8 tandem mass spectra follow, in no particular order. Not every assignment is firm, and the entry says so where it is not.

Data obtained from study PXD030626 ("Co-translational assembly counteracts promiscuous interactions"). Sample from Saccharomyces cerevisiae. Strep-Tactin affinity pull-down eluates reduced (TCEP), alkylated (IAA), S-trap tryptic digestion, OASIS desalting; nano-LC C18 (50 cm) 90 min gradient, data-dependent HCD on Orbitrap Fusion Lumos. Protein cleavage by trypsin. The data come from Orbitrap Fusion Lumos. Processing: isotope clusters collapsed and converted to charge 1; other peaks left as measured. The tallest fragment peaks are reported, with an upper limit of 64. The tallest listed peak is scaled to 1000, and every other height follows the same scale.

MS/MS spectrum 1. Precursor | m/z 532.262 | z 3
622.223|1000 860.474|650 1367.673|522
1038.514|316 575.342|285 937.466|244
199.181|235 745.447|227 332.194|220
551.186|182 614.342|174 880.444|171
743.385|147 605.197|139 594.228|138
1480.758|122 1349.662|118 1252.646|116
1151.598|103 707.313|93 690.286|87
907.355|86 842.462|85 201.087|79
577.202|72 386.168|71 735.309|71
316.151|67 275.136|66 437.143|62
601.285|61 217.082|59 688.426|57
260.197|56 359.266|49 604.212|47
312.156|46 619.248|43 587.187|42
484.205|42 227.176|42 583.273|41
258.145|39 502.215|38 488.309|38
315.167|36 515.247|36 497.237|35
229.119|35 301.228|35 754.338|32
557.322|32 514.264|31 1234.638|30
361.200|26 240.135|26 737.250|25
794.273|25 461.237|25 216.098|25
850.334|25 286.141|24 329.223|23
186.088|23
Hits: unassigned

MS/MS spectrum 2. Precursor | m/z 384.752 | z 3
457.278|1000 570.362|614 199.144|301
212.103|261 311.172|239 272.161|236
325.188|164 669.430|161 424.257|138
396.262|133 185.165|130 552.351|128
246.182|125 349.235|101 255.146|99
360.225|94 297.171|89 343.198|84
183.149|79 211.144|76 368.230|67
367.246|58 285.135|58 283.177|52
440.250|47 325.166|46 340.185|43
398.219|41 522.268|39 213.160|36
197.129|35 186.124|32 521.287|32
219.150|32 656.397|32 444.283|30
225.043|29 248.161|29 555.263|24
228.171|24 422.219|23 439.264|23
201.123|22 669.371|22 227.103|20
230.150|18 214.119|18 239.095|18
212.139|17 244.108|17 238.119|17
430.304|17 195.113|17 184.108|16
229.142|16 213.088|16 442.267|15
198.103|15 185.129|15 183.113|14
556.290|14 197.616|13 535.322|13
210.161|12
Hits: no confident match

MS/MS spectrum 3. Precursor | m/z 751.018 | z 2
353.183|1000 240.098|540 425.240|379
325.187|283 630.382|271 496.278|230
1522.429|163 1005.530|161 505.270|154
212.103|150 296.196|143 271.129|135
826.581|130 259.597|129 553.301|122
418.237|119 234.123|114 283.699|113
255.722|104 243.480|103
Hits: unknown

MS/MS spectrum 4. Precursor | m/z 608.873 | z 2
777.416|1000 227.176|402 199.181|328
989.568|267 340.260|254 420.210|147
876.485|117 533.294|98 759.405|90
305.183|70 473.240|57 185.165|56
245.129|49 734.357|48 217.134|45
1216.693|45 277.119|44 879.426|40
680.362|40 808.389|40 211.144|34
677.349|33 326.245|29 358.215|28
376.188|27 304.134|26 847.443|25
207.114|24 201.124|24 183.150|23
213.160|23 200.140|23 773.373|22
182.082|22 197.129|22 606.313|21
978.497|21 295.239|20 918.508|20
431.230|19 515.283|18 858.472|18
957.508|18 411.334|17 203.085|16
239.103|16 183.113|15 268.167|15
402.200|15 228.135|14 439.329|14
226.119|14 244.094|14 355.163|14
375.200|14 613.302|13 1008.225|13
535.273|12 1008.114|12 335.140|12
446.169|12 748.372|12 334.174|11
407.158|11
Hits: not identified

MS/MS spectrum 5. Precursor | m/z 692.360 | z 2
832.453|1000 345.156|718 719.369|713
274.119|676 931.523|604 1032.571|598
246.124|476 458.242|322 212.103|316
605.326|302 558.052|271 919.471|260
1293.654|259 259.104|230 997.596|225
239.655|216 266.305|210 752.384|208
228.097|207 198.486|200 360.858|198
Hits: not identified

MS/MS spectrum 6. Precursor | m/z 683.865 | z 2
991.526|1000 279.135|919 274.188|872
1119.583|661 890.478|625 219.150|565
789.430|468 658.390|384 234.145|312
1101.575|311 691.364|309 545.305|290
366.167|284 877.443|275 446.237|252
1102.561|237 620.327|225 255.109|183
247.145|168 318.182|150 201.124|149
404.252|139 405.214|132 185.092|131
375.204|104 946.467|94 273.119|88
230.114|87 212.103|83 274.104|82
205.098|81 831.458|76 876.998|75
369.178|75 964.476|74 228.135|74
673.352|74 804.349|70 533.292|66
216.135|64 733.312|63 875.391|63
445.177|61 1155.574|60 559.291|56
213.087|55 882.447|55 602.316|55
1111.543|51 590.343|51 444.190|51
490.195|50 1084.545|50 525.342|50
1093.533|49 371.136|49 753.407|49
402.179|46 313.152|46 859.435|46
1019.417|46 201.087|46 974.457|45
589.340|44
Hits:
#1 FVQTTMLVGDVR at M+1 (0.90)
Stretches of unproven order: F1-V2, G9-D10, V11-R12
Assignments: y2 274.19, y4 446.24, y5 545.31, y6 658.39, y7 789.43, y8 890.48, y9 991.53, y10 1119.58, b2 247.15, b3 375.20, y10-H2O 1101.58, y10-NH3 1102.56, b5-H2O 559.29, a2 219.15, QT-H2O internal 212.10, VQ internal 228.14, QT internal 230.11

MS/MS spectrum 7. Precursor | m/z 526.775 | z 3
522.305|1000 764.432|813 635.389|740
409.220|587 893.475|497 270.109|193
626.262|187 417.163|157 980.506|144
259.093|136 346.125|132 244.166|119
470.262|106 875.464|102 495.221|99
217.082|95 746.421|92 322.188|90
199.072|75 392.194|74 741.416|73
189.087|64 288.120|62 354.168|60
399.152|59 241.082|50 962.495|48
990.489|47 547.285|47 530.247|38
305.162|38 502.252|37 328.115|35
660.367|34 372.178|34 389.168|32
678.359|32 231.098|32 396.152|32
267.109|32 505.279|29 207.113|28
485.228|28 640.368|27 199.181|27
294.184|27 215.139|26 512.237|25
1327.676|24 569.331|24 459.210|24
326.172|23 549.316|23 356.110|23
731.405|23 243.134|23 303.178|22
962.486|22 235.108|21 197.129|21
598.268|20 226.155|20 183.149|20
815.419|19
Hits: no reliable match

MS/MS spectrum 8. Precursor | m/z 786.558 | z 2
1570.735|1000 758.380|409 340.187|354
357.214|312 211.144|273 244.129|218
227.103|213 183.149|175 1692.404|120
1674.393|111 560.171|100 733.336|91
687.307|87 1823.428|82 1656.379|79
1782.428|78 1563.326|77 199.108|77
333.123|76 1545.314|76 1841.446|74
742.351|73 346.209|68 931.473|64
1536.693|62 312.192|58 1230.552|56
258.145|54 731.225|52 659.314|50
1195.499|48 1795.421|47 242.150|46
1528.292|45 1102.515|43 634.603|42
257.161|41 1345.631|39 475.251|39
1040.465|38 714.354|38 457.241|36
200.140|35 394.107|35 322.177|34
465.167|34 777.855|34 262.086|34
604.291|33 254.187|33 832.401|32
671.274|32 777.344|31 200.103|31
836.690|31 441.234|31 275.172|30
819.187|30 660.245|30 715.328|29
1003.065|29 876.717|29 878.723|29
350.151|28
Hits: unassigned